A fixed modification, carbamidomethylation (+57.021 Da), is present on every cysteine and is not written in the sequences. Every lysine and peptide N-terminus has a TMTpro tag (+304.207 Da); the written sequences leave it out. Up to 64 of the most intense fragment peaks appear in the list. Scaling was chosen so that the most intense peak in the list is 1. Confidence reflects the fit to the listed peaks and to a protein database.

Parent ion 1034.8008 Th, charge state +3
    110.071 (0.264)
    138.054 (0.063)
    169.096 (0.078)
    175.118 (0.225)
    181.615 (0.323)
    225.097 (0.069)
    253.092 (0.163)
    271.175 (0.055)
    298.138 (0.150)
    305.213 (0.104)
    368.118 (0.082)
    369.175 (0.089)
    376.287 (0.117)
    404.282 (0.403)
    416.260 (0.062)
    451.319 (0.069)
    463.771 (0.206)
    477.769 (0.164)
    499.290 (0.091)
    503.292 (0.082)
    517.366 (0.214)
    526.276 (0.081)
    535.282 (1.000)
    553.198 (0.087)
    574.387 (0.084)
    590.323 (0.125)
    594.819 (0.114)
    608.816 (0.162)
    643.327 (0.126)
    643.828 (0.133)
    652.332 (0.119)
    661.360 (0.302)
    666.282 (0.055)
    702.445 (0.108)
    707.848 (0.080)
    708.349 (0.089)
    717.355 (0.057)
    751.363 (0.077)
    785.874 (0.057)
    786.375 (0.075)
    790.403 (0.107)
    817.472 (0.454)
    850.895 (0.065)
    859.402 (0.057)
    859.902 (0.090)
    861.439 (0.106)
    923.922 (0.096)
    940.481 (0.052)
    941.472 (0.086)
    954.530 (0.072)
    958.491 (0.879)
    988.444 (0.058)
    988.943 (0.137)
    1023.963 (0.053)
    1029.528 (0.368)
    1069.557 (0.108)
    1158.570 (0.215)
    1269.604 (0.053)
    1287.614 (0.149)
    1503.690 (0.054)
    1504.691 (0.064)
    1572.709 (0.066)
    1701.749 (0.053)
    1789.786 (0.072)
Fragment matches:
175.118	y1
416.260	y4
503.292	y5
590.323	y6
661.360	y7
790.403	y8
861.439	y9
958.491	y10
1029.528	y11
1158.570	y12
1287.614	y13
1503.690	y15
404.282	b1
517.366	b2
574.387	b3
702.445	b4
817.472	b5
954.530	b6
477.769	b6 2+
1069.557	b7
535.282	b7 2+
608.816	b8 2+
271.175	y2-NH3
940.481	y10-H2O
941.472	y10-NH3
1269.604	y13-H2O
1572.709	y16-H2O
1701.749	y17-H2O
526.276	b7-H2O 2+
643.327	b9-H3PO4 2+
707.848	b10-H3PO4 2+
751.363	b11-H3PO4 2+
859.402	b13-H3PO4 2+
923.922	b14-H3PO4 2+
988.444	b15-H3PO4 2+
1023.963	b16-H3PO4 2+
376.287	a1
169.096	internal-AP
225.097	internal-DH-CO
253.092	internal-DH
298.138	internal-EAP
368.118	internal-DHD
369.175	internal-EAPA
110.071	imm(H)
305.213	whole tag
643.828	b9-H3PO4 2+ isotope
708.349	b10-H3PO4 2+ isotope
859.902	b13-H3PO4 2+ isotope
1504.691	y15 isotope
Interpretation: VIGQDHDFS(ph)ESSEEEAPAEASSGALR (0.75); or VIGQDHDFSES(ph)SEEEAPAEASSGALR (0.20)
Localization is not certain.
Protein match: Nuclear autoantigen Sp-100 (SP100, P23497) | Observed mass: 3101.381 Da

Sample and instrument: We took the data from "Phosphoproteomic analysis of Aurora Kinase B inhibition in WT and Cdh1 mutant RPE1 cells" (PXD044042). Taxonomy: Homo sapiens. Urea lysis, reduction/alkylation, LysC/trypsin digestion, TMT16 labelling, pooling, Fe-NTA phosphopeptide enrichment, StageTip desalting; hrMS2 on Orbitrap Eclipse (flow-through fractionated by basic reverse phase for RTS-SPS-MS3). Experimental condition: strain: RPE1; material: cells; tmt mix: wild type and Cdh1 mutant, barasertib and untreated. Digested with trypsin. Peptides were fragmented with HCD and the spectra were recorded on Orbitrap Eclipse.